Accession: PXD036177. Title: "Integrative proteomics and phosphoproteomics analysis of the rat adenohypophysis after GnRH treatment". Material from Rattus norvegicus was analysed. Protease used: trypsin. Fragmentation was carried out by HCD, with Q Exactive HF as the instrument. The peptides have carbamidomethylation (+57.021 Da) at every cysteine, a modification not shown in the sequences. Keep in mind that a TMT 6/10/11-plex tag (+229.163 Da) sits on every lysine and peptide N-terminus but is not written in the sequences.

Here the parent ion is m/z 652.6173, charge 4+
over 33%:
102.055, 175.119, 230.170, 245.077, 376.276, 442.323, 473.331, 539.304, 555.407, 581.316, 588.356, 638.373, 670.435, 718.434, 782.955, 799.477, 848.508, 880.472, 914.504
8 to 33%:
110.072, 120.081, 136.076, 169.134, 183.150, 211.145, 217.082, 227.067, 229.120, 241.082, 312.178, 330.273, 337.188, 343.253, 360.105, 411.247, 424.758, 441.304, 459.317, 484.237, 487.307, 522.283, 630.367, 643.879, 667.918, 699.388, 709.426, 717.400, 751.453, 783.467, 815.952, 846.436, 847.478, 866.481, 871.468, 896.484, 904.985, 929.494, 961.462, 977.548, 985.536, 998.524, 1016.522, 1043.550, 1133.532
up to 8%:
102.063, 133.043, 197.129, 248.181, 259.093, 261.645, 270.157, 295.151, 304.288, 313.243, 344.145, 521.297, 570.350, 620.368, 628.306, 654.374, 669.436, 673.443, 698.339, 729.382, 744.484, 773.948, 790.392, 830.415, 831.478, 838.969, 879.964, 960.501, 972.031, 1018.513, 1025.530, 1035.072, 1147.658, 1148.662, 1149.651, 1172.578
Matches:
1. LVLDEDEETKEPLVQVHR, very high
Mods: only the fixed ones
Calculated mass: 2606.4321 Da
Share of listed intensity explained: 76%
Protein: Transcriptional regulator ATRX (Atrx, A0A8I6GFB1)
Labelled peaks: y1 (175.119); y2 (312.178); y3 (411.247); y4 (539.304); y4²⁺ (270.157); y5 (638.373); y6 (751.453); y7 (848.508); y7²⁺ (424.758); y8 (977.548); y9²⁺ (667.918); y10²⁺ (718.434); y11²⁺ (782.955); y12²⁺ (847.478); y13²⁺ (904.985); b1 (343.253); b2 (442.323); b3 (555.407); b4 (670.435); b5 (799.477); b6 (914.504); b7 (1043.550); b8 (1172.578); b10²⁺ (815.952); b11²⁺ (880.472); b13²⁺ (985.536); b14²⁺ (1035.072); y2-NH3 (295.151); y4-H2O (521.297); y4-NH3 (522.283); y4-NH3²⁺ (261.645); y7-NH3 (831.478); y10-H2O²⁺ (709.426); y11-H2O²⁺ (773.948); y12-NH3²⁺ (838.969); y14-H2O²⁺ (960.501); y15-NH3²⁺ (1018.513); b6-H2O (896.484); b7-H2O (1025.530); b11-H2O²⁺ (871.468); internal PL-CO (183.150); internal PL (211.145); internal DE-CO (217.082); internal DE-H2O (227.067); internal LD (229.120); internal EE-H2O (241.082); internal DE (245.077); internal EE (259.093); internal DED (360.105); internal TK-H2O (441.304); internal TK (459.317); internal KE (487.307); internal ETK (588.356); internal EETK (717.400); imm(E) (102.055); imm(H) (110.072); cleaved tag (230.170)